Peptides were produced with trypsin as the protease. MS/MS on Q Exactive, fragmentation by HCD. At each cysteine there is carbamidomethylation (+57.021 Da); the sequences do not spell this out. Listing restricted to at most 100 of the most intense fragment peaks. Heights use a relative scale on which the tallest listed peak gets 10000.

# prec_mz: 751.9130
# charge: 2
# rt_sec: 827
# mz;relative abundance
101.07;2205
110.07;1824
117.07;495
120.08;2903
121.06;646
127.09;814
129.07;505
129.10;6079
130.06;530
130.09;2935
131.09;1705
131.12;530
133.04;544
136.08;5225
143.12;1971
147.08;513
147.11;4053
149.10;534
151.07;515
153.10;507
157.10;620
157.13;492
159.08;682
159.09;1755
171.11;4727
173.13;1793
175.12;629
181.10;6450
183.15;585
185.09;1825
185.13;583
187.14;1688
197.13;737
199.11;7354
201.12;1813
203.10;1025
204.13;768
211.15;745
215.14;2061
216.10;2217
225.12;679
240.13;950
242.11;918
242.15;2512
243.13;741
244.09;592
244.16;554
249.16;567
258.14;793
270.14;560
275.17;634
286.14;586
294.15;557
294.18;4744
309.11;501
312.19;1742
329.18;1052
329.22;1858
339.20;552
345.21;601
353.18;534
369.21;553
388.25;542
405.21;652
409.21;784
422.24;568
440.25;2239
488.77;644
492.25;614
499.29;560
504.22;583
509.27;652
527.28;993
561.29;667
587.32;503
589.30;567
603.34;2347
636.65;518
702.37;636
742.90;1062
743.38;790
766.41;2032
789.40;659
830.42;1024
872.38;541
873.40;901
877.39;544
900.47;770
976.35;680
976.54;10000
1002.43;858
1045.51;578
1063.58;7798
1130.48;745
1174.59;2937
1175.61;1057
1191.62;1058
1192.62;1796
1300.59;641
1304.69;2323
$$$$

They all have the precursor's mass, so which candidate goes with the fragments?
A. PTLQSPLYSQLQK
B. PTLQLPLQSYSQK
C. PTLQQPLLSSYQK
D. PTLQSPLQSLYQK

Candidate A: PTLQSPLYSQLQK. Matched b and y ion counts: 14 for A, 7 for B, 7 for C and 11 for D.

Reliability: almost certain
Ions assigned:
y8: 976.54
y9: 1063.58
b2: 199.11
b2-H2O: 181.10
y1-H2O: 129.10
imm Y: 136.08
b3-H2O: 294.18
a2: 171.11
y1: 147.11
y10-NH3: 1174.59
y1-NH3: 130.09
int(LQ): 242.15
y5: 603.34
b4: 440.25
int(QS): 216.10
imm Q: 101.07
int(TL): 215.14
y6: 766.41
int(SP): 185.09
b3: 312.19
int(TL-CO): 187.14
precursor-H2O++: 742.90
y10: 1191.62
int(LQS): 329.18
b5: 527.28
y2-NH3: 258.14
b8: 900.47
int(TL-H2O): 197.13
b5-H2O: 509.27
y8++: 488.77
y2: 275.17
int(SP-CO): 157.10
int(LYSQ): 492.25
b4-H2O: 422.24
y4-NH3: 499.29
y3: 388.25
y10-H2O++: 587.32